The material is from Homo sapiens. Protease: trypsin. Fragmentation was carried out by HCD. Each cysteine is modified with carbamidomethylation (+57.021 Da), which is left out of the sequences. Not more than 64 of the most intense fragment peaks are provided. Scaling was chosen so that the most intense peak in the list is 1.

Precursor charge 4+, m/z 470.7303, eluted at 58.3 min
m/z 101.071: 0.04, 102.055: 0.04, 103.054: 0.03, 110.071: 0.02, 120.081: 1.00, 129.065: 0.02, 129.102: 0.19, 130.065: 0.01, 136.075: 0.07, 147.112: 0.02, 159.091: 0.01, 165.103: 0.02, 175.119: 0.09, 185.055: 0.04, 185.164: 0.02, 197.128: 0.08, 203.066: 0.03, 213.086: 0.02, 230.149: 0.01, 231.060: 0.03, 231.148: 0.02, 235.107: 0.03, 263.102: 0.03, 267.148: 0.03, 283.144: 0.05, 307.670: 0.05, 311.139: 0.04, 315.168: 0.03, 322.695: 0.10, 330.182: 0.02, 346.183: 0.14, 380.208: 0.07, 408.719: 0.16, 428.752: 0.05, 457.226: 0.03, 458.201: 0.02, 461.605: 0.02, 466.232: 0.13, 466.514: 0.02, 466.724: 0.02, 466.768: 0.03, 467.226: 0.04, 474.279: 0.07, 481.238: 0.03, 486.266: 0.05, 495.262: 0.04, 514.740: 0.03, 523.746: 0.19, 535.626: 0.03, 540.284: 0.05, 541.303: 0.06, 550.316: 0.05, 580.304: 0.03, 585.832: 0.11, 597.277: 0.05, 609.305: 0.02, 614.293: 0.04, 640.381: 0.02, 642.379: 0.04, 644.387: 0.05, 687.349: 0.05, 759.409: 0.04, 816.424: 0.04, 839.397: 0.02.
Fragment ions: 175.119 (y1 +R), 346.183 (y3 +GN), 474.279 (y4 +K), 644.387 (y6 +GL), 322.695 (y6 2+), 759.409 (y7 +N(+0.98)), 380.208 (y7 2+), 816.424 (y8 +G), 408.719 (y8 2+), 466.232 (y9 2+ +D), 523.746 (y10 2+ +D), 597.277 (y11 2+ +F), 230.149 (b2 +TK), 540.284 (b4 +YF), 687.349 (b5 +F), 457.226 (y9-H2O 2+), 514.740 (y10-H2O 2+), 203.066 (internal DD-CO), 231.060 (internal DD), 235.107 (internal FD-CO), 263.102 (internal FD), 283.144 (internal YF-CO), 311.139 (internal YF), 120.081 (imm F), 136.075 (imm Y)
Rank 1: TKYFFFDDGN(+0.98)GLKGNR
P(correct): 99%
Modified residues: deamidation on N10 | Molecular formula: C86H122N22O26 | Monoisotopic mass: 1878.8901 Da | Error: +1.1 ppm | Explained intensity: 64% | Backbone bonds with an ion: 11 of 15 | Measured neutral mass: 1878.892 Da | Residues whose order the peaks leave open: T1-K2, Y3-F4, G11-L12, G14-N15